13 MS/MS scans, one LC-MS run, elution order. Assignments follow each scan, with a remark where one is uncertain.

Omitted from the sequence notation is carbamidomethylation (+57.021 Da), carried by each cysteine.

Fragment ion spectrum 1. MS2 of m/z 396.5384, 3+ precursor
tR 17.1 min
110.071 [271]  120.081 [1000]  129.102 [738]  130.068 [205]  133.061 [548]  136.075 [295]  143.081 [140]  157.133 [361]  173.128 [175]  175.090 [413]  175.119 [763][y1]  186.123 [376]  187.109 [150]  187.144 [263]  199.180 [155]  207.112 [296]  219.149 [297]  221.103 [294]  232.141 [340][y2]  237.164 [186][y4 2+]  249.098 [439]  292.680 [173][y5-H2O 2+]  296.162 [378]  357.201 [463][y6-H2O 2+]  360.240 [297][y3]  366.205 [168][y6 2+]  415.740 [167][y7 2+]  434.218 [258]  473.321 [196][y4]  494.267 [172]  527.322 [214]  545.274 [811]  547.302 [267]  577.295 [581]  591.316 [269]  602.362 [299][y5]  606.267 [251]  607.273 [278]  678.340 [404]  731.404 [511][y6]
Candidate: DQNVEELKGR
How sure: confident, 99%
Other possibilities: none

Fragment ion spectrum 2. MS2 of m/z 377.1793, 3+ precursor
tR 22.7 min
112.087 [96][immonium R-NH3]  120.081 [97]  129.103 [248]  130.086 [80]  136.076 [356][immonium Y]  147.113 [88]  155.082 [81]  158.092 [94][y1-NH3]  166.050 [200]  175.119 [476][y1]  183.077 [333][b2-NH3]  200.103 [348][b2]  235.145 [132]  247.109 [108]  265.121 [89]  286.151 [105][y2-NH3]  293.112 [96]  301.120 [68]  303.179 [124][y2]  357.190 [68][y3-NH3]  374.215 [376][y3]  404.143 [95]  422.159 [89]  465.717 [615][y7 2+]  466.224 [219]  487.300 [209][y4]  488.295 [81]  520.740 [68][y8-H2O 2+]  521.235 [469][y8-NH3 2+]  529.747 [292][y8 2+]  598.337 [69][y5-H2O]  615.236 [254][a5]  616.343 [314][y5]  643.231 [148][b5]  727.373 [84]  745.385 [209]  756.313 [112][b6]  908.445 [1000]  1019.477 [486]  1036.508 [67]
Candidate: AQYEEIAQR plus a sodium ion in place of a proton (+21.982 Da), site not determined
How sure: fairly confident, 90%
Other possibilities: none

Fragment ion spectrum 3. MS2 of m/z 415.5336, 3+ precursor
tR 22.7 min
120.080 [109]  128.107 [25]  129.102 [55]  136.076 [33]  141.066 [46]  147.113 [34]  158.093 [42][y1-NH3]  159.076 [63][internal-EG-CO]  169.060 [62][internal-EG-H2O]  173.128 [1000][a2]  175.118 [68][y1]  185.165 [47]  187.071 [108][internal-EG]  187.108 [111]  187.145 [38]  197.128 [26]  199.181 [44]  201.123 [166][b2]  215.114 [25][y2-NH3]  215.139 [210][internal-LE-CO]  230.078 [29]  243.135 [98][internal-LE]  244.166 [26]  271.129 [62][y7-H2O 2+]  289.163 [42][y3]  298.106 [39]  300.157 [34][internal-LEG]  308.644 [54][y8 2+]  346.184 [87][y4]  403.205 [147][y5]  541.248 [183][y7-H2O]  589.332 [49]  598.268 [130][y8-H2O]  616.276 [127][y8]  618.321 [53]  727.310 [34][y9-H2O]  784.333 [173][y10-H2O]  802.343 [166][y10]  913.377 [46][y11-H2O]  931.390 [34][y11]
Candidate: SLLEGEGSS(-h2o)GGGGR
How sure: tentative, 45%
Other possibilities: SLLEGEGS(-h2o)SGGGGR [tentative, 45%]
The site of the modification is ambiguous.

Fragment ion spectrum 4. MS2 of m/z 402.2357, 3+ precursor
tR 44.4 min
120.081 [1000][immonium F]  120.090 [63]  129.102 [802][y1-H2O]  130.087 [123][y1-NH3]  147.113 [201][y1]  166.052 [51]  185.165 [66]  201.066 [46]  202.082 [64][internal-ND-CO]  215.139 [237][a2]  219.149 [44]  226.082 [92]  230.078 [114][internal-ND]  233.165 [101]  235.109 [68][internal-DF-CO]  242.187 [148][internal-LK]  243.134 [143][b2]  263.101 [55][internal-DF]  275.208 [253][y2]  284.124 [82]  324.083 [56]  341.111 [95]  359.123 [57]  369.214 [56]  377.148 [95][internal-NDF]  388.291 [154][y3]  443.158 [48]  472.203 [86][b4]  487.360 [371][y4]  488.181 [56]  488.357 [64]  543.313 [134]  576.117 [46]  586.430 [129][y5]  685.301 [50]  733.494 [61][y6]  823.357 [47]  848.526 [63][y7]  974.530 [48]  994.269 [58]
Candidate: LENDFVVLKK
How sure: confident, 99%
Other possibilities: none

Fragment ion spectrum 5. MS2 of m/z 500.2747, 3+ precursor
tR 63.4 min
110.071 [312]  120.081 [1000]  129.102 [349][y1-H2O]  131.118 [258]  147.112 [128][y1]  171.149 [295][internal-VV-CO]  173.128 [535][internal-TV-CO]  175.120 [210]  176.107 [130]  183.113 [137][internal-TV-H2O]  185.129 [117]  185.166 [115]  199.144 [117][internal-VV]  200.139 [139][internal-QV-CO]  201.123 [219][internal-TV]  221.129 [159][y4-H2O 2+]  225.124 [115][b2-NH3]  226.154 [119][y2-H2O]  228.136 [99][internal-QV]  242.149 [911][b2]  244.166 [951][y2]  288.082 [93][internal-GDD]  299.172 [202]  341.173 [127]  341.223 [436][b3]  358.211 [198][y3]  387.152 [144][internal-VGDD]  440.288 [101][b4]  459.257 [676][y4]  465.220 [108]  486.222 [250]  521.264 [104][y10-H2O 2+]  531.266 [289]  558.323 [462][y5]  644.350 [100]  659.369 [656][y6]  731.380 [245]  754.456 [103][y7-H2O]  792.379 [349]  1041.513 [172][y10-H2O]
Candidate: IQVVGDDLTVTNPK
How sure: confident, 99%
Other possibilities: none

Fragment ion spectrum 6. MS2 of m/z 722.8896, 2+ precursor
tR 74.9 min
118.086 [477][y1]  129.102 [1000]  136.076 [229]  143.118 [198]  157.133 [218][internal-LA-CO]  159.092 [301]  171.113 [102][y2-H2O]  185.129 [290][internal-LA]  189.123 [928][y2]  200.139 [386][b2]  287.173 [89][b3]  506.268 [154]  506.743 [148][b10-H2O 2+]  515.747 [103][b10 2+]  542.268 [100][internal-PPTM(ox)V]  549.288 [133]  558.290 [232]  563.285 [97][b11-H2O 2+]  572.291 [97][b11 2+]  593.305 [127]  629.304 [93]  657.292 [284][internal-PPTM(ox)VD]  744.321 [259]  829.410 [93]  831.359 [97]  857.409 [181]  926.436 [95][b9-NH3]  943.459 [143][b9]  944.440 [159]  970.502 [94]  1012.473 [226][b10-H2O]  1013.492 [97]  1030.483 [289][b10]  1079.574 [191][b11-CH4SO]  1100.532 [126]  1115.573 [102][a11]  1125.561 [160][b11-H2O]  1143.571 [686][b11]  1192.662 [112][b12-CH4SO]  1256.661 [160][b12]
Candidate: AKSPPTM(ox)VDSLLAV
How sure: fairly confident, 90%
Other possibilities: none

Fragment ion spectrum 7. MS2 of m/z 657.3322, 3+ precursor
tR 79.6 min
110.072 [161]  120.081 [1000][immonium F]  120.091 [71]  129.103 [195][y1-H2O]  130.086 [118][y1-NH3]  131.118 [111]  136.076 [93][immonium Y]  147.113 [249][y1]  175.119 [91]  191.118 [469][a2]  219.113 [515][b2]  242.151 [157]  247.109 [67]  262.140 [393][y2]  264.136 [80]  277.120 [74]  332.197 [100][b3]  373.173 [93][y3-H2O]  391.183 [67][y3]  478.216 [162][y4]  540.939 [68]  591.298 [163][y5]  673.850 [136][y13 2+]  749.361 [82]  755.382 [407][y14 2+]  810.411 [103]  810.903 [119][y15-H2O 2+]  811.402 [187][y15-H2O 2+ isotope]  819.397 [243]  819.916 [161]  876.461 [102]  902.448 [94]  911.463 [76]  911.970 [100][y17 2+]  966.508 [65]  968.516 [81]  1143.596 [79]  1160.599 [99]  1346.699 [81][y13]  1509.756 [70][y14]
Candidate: FAIQ(deam)YGTGRVDGILSEDK
How sure: confident, 98%
Other possibilities: none

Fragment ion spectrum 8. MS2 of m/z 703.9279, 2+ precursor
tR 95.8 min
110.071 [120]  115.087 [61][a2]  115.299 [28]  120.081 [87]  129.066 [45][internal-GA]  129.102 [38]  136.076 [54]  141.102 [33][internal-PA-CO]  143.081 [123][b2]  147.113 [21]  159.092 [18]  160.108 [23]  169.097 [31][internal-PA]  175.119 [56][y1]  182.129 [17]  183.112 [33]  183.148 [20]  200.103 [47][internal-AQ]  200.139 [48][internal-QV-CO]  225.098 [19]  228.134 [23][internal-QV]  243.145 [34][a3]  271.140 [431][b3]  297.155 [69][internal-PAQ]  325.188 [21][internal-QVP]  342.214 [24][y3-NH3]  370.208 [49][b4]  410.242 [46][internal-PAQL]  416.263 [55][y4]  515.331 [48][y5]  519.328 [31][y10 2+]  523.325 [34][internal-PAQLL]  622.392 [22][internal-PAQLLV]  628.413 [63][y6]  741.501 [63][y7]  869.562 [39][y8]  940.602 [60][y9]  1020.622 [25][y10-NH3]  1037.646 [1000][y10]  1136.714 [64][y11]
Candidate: AAQVPAQLLVGALR
How sure: confident, 99%
Other possibilities: none

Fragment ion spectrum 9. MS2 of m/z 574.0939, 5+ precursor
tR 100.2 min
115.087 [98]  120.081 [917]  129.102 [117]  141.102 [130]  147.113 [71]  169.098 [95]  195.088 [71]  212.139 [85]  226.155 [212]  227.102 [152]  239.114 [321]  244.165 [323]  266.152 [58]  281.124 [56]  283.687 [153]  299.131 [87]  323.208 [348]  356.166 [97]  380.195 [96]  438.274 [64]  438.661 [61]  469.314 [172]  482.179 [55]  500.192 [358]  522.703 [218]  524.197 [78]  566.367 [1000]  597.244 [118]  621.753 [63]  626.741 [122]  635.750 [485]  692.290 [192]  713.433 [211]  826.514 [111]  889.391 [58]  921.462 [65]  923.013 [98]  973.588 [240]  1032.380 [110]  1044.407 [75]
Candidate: no confident match

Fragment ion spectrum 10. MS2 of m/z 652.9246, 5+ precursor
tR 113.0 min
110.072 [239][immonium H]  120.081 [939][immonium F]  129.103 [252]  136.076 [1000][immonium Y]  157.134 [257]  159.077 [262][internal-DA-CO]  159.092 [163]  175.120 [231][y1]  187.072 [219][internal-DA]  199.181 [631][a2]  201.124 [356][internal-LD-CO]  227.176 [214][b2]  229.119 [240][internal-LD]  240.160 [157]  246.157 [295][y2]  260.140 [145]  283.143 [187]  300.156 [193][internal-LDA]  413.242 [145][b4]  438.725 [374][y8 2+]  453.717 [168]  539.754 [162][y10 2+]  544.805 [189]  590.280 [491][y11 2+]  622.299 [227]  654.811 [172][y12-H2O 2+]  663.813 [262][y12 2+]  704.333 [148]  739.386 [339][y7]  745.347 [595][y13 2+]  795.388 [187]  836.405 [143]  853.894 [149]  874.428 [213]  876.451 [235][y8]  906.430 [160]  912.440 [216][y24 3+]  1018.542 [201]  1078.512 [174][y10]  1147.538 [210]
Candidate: ILDAIDDFGLRN(deam)NTLVYFTSDHGGHLEAR
How sure: tentative, 45%
Other possibilities: ILDAIDDFGLRNN(deam)TLVYFTSDHGGHLEAR [tentative, 45%]

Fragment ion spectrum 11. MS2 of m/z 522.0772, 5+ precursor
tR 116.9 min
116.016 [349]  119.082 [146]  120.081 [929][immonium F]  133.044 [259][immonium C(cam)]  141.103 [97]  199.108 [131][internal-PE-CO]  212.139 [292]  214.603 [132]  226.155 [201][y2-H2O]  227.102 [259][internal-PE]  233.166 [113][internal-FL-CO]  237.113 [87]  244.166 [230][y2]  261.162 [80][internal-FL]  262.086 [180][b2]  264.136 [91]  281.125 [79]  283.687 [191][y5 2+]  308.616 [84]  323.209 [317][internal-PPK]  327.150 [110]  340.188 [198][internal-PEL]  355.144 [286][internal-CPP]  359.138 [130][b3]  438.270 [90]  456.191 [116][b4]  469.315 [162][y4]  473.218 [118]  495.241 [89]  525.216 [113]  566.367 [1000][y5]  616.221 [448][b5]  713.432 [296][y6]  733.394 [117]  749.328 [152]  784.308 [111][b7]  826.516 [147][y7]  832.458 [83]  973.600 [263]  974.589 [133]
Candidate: TCPPCPAPELLGGPSVFLFPPKPK
How sure: fairly confident, 90%
Other possibilities: none

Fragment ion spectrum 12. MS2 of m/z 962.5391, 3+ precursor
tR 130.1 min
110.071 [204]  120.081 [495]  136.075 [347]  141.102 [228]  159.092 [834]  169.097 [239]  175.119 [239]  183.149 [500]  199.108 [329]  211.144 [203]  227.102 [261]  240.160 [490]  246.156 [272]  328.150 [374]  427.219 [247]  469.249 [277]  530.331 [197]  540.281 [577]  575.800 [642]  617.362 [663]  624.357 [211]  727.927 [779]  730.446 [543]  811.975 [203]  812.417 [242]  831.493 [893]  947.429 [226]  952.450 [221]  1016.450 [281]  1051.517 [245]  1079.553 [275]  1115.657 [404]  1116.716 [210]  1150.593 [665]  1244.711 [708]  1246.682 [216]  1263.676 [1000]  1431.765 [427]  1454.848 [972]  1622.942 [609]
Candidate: unknown

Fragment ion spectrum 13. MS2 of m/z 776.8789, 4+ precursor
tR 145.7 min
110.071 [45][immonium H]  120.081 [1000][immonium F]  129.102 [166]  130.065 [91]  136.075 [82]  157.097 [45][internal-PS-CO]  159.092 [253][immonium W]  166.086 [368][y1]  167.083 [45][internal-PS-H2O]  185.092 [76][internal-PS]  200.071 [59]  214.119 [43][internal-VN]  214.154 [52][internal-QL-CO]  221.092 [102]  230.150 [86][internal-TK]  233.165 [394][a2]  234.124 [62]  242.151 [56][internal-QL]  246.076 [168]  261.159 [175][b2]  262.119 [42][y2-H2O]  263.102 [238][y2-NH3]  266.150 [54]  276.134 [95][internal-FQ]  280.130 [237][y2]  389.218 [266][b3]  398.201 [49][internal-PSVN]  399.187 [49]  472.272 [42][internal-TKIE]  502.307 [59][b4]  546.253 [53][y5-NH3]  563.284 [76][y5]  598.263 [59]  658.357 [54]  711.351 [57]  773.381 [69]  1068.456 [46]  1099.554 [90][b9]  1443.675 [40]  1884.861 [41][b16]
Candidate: LFQLMVEHTPDEESIDWTKIEPSVNF
How sure: fairly confident, 90%
Other possibilities: none

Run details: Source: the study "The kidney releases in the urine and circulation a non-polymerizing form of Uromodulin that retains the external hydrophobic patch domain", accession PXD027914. Sample species: Homo sapiens. Recorded for this sample: material: urine; method: Orbitrap Exploris 480, FAIMS 3 compensation voltages, 180 min gradient. Digested with trypsin. Fragmentation was carried out by HCD.